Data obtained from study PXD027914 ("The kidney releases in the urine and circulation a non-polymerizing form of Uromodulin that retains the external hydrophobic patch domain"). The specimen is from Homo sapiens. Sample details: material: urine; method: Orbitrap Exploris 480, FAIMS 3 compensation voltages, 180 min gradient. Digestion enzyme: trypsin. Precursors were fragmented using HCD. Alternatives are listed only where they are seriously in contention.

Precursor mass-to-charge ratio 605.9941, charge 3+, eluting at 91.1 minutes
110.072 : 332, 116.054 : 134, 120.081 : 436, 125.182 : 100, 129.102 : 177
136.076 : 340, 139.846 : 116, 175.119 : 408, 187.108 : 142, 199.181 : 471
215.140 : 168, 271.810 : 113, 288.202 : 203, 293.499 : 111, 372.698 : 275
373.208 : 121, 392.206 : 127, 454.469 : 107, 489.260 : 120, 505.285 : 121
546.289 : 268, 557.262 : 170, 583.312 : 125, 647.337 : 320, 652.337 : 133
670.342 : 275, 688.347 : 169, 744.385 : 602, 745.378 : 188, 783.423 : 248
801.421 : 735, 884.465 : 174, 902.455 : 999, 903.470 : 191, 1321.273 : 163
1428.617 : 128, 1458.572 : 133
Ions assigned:
| m/z | ion |
|---|---|
| 175.119 | y1 |
| 288.202 | y2 |
| 546.289 | y4 |
| 647.337 | y5 |
| 744.385 | y6 |
| 372.698 | y6++ |
| 902.455 | y8 |
| 688.347 | b7 |
| 801.421 | b8 |
| 392.206 | y7-H2O++ |
| 583.312 | b6-H2O |
| 670.342 | b7-H2O |
| 783.423 | b8-H2O |
| 199.181 | a2 |
| 215.140 | int(IT) |
Ranking:
1. ILDTGTSLITGPTEEIR | 0.99
Mods: none
Chemical formula: C78H134N20O29
Calculated mass: 1814.9626 Da
Mass error: -1.1 ppm
Intensity explained: 59%
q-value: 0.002
Organism: Homo sapiens
Precursor neutral mass: 1814.960 Da
Termini: one end was not made by the enzyme